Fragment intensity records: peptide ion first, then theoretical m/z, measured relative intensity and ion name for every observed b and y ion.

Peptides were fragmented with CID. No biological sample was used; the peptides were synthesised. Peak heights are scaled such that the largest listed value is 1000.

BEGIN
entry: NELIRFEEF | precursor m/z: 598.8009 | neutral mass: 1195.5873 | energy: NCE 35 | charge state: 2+
|Product m/z|Intensity|ion|
|:-:|:-:|:-:|
|516.261|1000|b8^2+|
|727.341|957|y5|
|953.509|796|y7|
|357.177|780|b3|
|840.425|727|y6|
|902.473|661|b7|
|1031.516|583|b8|
|470.261|382|b4|
|244.093|375|b2|
|626.362|282|b5|
|571.240|220|y4|
|295.129|142|y2|
|773.430|130|b6|
|451.740|57|b7^2+|
|541.779|38|y8^2+|
|424.171|36|y3|
|477.258|34|y7^2+|
|1082.552|7|y8|
|387.219|3|b6^2+|
|364.174|2|y5^2+|
END

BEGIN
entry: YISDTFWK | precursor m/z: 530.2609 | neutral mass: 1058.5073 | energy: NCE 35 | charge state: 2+
|Product m/z|Intensity|ion|
|:-:|:-:|:-:|
|783.367|1000|y6|
|277.155|215|b2|
|696.335|27|y5|
|896.451|20|y7|
|581.308|19|y4|
|364.187|14|b3|
|913.409|13|b7|
|333.192|11|y2|
|480.261|10|y3|
|479.214|9|b4|
|580.261|4|b5|
|727.330|4|b6|
|448.729|2|y7^2+|
|392.187|1|y6^2+|
END

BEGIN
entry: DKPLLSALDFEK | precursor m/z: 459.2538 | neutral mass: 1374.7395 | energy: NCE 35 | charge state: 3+
|Product m/z|Intensity|ion|
|:-:|:-:|:-:|
|538.251|1000|y4|
|651.335|901|y5|
|405.206|837|y7^2+|
|419.755|721|b8^2+|
|567.350|697|b5|
|361.690|352|y6^2+|
|725.419|334|b7|
|326.171|311|y5^2+|
|327.695|275|b6^2+|
|809.404|273|y7|
|363.213|258|b7^2+|
|722.372|254|y6|
|615.324|245|b11^2+|
|423.224|227|y3|
|284.179|199|b5^2+|
|654.382|194|b6|
|477.269|152|b9^2+|
|341.182|127|b3|
|244.129|45|b2|
|147.113|42|y1|
|276.155|25|y2|
|269.629|11|y4^2+|
|630.864|8|y11^2+|
|171.095|7|b3^2+|
|212.116|6|y3^2+|
|922.488|2|y8|
|838.503|2|b8|
|461.748|2|y8^2+|
|953.530|2|b9|
|1132.625|1|y10|
END

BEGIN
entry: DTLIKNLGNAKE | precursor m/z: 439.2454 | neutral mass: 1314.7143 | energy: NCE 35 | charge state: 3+
|Product m/z|Intensity|ion|
|:-:|:-:|:-:|
|493.785|1000|y9^2+|
|550.327|936|y10^2+|
|518.257|192|y5|
|217.082|169|b2|
|461.235|163|y4|
|428.250|104|b8^2+|
|330.166|66|b3|
|485.272|62|b9^2+|
|399.740|54|b7^2+|
|347.193|47|y3|
|584.838|38|b11^2+|
|685.388|34|b6|
|316.174|28|y6^2+|
|745.384|26|y7|
|259.632|21|y5^2+|
|148.060|21|y1|
|373.196|20|y7^2+|
|631.341|15|y6|
|231.121|12|y4^2+|
|520.790|12|b10^2+|
|276.155|11|y2|
|443.250|11|b4|
|798.472|7|b7|
|571.345|6|b5|
|286.176|6|b5^2+|
|343.198|6|b6^2+|
|1040.573|4|b10|
|855.493|4|b8|
|873.479|1|y8|
|969.536|1|b9|
END

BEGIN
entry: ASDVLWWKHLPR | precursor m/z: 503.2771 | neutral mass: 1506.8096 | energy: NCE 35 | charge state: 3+
|Product m/z|Intensity|ion|
|:-:|:-:|:-:|
|675.378|1000|y10^2+|
|718.893|376|y11^2+|
|617.864|300|y9^2+|
|522.315|117|y4|
|511.788|93|y7^2+|
|618.830|63|b10^2+|
|486.256|59|b5|
|373.172|56|b4|
|274.103|54|b3|
|493.758|54|b8^2+|
|385.256|44|y3|
|272.172|43|y2|
|261.661|41|y4^2+|
|418.748|41|y6^2+|
|159.076|36|b2|
|650.410|29|y5|
|667.356|20|b11^2+|
|562.288|19|b9^2+|
|858.414|19|b7|
|836.489|14|y6|
|672.335|14|b6|
|175.119|7|y1|
|1022.568|2|y7|
|986.509|2|b8|
|193.132|1|y3^2+|
|1123.568|1|b9|
|1234.721|1|y9|
|1135.652|1|y8|
END

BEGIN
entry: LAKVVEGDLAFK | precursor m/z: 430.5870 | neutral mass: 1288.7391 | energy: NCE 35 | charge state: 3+
|Product m/z|Intensity|ion|
|:-:|:-:|:-:|
|588.835|1000|y11^2+|
|553.316|872|y10^2+|
|650.351|721|y6|
|365.218|491|y3|
|478.302|313|y4|
|511.360|217|b5|
|294.181|185|y2|
|779.393|164|y7|
|185.128|158|b2|
|640.403|146|b6|
|812.451|135|b8|
|593.329|133|y5|
|157.115|122|b3^2+|
|412.292|91|b4|
|256.184|79|b5^2+|
|977.530|44|y9|
|463.271|41|b9^2+|
|147.113|39|y1|
|147.594|39|y2^2+|
|349.216|36|b7^2+|
|697.424|30|b7|
|878.462|29|y8|
|498.790|25|b10^2+|
|313.223|23|b3|
|996.572|16|b10|
|489.269|14|y9^2+|
|183.113|13|y3^2+|
|572.324|10|b11^2+|
|925.535|8|b9|
|206.650|4|b4^2+|
|1105.625|1|y10|
END

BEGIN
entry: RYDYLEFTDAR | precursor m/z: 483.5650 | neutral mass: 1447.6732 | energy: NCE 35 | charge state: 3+
|Product m/z|Intensity|ion|
|:-:|:-:|:-:|
|420.698|1000|b6^2+|
|609.299|730|y5|
|462.231|650|y4|
|305.153|637|y5^2+|
|361.183|549|y3|
|598.262|508|b4|
|544.756|496|b8^2+|
|840.389|491|b6|
|711.346|488|b5|
|494.232|423|b7^2+|
|356.177|323|b5^2+|
|738.342|250|y6|
|369.674|164|y6^2+|
|246.156|129|y2|
|602.269|101|b9^2+|
|426.217|60|y7^2+|
|435.199|46|b3|
|175.119|42|y1|
|231.619|40|y4^2+|
|987.457|28|b7|
|637.788|22|b10^2+|
|299.635|14|b4^2+|
|646.793|11|y10^2+|
|565.262|7|y9^2+|
|320.172|7|b2|
|181.095|5|y3^2+|
|218.103|4|b3^2+|
|851.426|3|y7|
END

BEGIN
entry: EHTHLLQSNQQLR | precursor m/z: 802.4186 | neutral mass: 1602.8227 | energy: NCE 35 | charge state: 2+
|Product m/z|Intensity|ion|
|:-:|:-:|:-:|
|986.538|1000|y8|
|873.454|700|y7|
|745.395|614|y6|
|1099.622|541|y9|
|669.368|476|y11^2+|
|737.897|467|y12^2+|
|1236.681|450|y10|
|618.844|329|y10^2+|
|618.299|258|b5|
|731.383|226|b6|
|1337.728|187|y11|
|658.363|167|y5|
|859.442|163|b7|
|544.320|114|y4|
|1429.718|99|b12|
|368.156|78|b3|
|267.109|77|b2|
|715.363|61|b12^2+|
|505.215|60|b4|
|1060.517|42|b9|
|416.262|40|y3|
|1316.634|40|b11|
|946.474|32|b8|
|288.203|32|y2|
|1188.576|29|b10|
|430.225|17|b7^2+|
|437.230|14|y7^2+|
|550.315|11|y9^2+|
|366.195|5|b6^2+|
|373.201|4|y6^2+|
|493.773|3|y8^2+|
END

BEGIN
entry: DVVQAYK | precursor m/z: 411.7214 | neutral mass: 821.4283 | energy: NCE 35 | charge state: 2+
|Product m/z|Intensity|ion|
|:-:|:-:|:-:|
|608.340|1000|y5|
|215.103|520|b2|
|509.272|260|y4|
|314.171|108|b3|
|381.213|83|y3|
|310.176|83|y2|
|304.674|68|y5^2+|
|676.330|67|b6|
|513.267|53|b5|
|147.113|35|y1|
|354.208|24|y6^2+|
|442.230|18|b4|
|707.409|2|y6|
|255.140|1|y4^2+|
END

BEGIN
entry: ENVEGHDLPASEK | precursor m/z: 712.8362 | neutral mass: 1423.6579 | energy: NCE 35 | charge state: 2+
|Product m/z|Intensity|ion|
|:-:|:-:|:-:|
|531.277|1000|y5|
|953.469|674|y9|
|894.395|544|b8|
|644.361|515|y6|
|648.315|462|y12^2+|
|759.388|427|y7|
|896.447|364|y8|
|1082.511|338|y10|
|591.293|337|y11^2+|
|781.311|282|b7|
|666.284|197|b6|
|541.759|184|y10^2+|
|477.238|183|y9^2+|
|1278.560|140|b12|
|363.187|126|y3|
|244.093|97|b2|
|1062.485|89|b10|
|639.784|70|b12^2+|
|343.161|63|b3|
|472.204|63|b4|
|434.225|58|y4|
|448.727|49|y8^2+|
|1149.517|41|b11|
|276.155|37|y2|
|1181.580|28|y11|
|575.262|23|b11^2+|
|991.448|22|b9|
|529.225|18|b5|
|496.228|13|b9^2+|
|333.646|8|b6^2+|
|380.198|8|y7^2+|
|391.159|4|b7^2+|
|1295.623|3|y12|
END

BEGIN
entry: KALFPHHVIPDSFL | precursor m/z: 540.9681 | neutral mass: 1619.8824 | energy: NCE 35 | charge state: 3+
|Product m/z|Intensity|ion|
|:-:|:-:|:-:|
|745.401|1000|b13^2+|
|671.867|345|b12^2+|
|522.311|239|b9^2+|
|578.282|114|y5|
|628.351|67|b11^2+|
|279.170|54|y2|
|279.176|54|b5^2+|
|465.769|18|b8^2+|
|1043.615|15|b9|
|570.837|9|b10^2+|
|366.202|7|y3|
|654.840|5|y11^2+|
|691.366|4|y6|
|416.235|3|b7^2+|
|460.292|3|b4|
|930.531|2|b8|
|347.705|2|b6^2+|
|694.404|2|b6|
|481.229|1|y4|
|711.382|1|y12^2+|
|581.306|1|y10^2+|
|790.435|1|y7|
|313.223|1|b3|
|464.250|1|y8^2+|
|831.462|1|b7|
|532.780|1|y9^2+|
|230.650|1|b4^2+|
|927.493|1|y8|
|200.139|1|b2|
END

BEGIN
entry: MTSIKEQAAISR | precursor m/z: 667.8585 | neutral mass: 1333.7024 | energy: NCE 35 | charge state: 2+
|Product m/z|Intensity|ion|
|:-:|:-:|:-:|
|774.410|1000|y7|
|902.505|716|y8|
|645.368|422|y6|
|551.814|411|y10^2+|
|602.338|244|y11^2+|
|451.756|205|y8^2+|
|517.309|184|y5|
|446.272|135|y4|
|508.298|124|y9^2+|
|1102.621|112|y10|
|1015.589|95|y9|
|690.349|81|b6|
|375.235|72|y3|
|262.151|71|y2|
|233.095|68|b2|
|1073.566|62|b10|
|960.482|44|b9|
|889.445|43|b8|
|818.408|42|b7|
|433.212|35|b4|
|561.307|30|b5|
|320.127|29|b3|
|1203.669|26|y11|
|1160.598|26|b11|
|537.287|6|b10^2+|
|480.745|3|b9^2+|
|445.226|2|b8^2+|
|345.678|2|b6^2+|
|323.188|2|y6^2+|
END

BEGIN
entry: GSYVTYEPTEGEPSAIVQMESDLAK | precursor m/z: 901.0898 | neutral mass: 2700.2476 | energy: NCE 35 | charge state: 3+
|Product m/z|Intensity|ion|
|:-:|:-:|:-:|
|951.462|1000|y18^2+|
|1015.983|445|y19^2+|
|1148.038|427|y21^2+|
|800.346|384|b7|
|1020.503|354|y9|
|921.435|280|y8|
|1279.104|217|y23^2+|
|1313.553|193|b12|
|1097.515|187|y20^2+|
|793.376|186|y7|
|694.858|164|y13^2+|
|662.336|125|y6|
|1133.587|114|y10|
|671.304|112|b6|
|1127.489|96|b10|
|446.261|93|y4|
|852.411|89|y16^2+|
|533.293|80|y5|
|759.379|78|y14^2+|
|331.234|71|y3|
|1388.709|64|y13|
|998.447|62|b9|
|1184.511|56|b11|
|407.193|50|b4|
|461.221|49|y8^2+|
|1291.656|46|y12|
|508.240|31|b5|
|1574.773|30|y15|
|1197.573|29|y22^2+|
|1568.675|25|b15|
|1681.759|24|b16|
|1497.638|23|b14|
|1410.606|18|b13|
|646.332|16|y12^2+|
|567.297|15|y10^2+|
|308.124|14|b3|
|1703.816|13|y16|
|1204.624|13|y11|
|397.192|7|y7^2+|
|1780.828|7|b17|
|331.671|6|y6^2+|
END

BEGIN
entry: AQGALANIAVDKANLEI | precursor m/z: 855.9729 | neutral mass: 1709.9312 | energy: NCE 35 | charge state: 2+
|Product m/z|Intensity|ion|
|:-:|:-:|:-:|
|790.426|1000|b16^2+|
|972.536|530|y9|
|725.904|418|b15^2+|
|802.430|313|y7|
|739.410|292|b8|
|909.515|243|b10|
|901.499|237|y8|
|1199.663|204|y11|
|669.362|198|b14^2+|
|1223.674|182|b13|
|1337.717|167|b14|
|1270.700|166|y12|
|810.447|164|b9|
|1450.801|157|b15|
|1024.542|134|b11|
|687.404|118|y6|
|1085.620|112|y10|
|1152.637|87|b12|
|626.326|75|b7|
|1383.784|64|y13|
|512.283|56|b6|
|441.246|45|b5|
|1511.843|36|y15|
|374.229|30|y3|
|612.341|26|b13^2+|
|488.271|23|y4|
|756.425|22|y15^2+|
|328.162|22|b4|
|559.309|18|y5|
|820.454|16|y16^2+|
|261.145|13|y2|
|1454.821|13|y14|
|543.314|11|y10^2+|
|576.822|10|b12^2+|
|692.396|9|y13^2+|
|257.124|8|b3|
|451.253|3|y8^2+|
|600.335|3|y11^2+|
|1579.844|3|b16|
END